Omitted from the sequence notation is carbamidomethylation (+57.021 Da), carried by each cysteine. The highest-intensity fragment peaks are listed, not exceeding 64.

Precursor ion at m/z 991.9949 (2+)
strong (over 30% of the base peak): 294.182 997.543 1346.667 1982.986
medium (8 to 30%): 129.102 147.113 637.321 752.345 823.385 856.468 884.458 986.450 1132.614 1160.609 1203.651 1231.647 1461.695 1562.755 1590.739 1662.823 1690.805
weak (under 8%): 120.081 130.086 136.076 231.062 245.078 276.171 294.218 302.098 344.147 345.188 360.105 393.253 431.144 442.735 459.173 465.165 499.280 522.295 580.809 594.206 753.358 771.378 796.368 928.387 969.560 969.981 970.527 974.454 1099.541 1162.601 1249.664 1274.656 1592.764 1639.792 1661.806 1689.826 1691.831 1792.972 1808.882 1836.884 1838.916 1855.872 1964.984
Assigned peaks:
- y1 +K, 147.113
- y2 +F, 294.182
- y3 +V, 393.253
- y4 +E, 522.295
- y5 +D, 637.321
- y6 +N[+0.9840], 752.345
- y7 +A, 823.385
- y8 +Y, 986.450
- y9 +L, 1099.541
- b3 +TSR, 345.188
- b7, 771.378
- b8 +I, 884.458
- b8++, 442.735
- b9 +L, 997.543
- b9++, 499.280
- b10 +Y, 1160.609
- b10++, 580.809
- b11 +A, 1231.647
- b12 +N[+0.9840], 1346.667
- b13 +D, 1461.695
- b14 +E, 1590.739
- b15 +V, 1689.826
- b16 +F, 1836.884
- y1-H2O, 129.102
- y1-NH3, 130.086
- y2-H2O, 276.171
- b7-H2O, 753.358
- a8, 856.468
- a10, 1132.614
- a11, 1203.651
- a14, 1562.755
- a16, 1808.882
- parent, 1982.986
- internal-N[+0.9840]D, 231.062
- internal-DE, 245.078
- internal-AN[+0.9840]D, 302.098
- internal-DEV, 344.147
- internal-N[+0.9840]DE, 360.105
- internal-AN[+0.9840]DE, 431.144
- internal-N[+0.9840]DEV, 459.173
- internal-YAN[+0.9840]D, 465.165
- F immonium, 120.081
- Y immonium, 136.076
Plausible peptides:
* TSRPNTNILYAN[+0.9840]DEVFK	very strong
Molecular formula: C87H135N23O30
Calculated mass: 1981.9745 Da
Intensity explained: 87%
Cleavages seen: 11 of 16
Protein match: transketolase (LOC113499721, A0A7E5W6G7)
Protein's organism: Trichoplusia ni
Measured neutral mass: 1981.975 Da

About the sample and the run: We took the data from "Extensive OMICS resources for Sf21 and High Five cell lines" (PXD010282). Species listed for the study: Spodoptera frugiperda and Trichoplusia ni. Recorded for this sample: strain: High Five; material: cells; extract: tryptic peptides, high pH reversed-phase prefractionated; method: MaxQuant Andromeda peak list, HCD FTMS. Proteolysis was carried out with trypsin. The peak lists were processed by MaxQuant, which moves fragments of known charge to their 1+ m/z.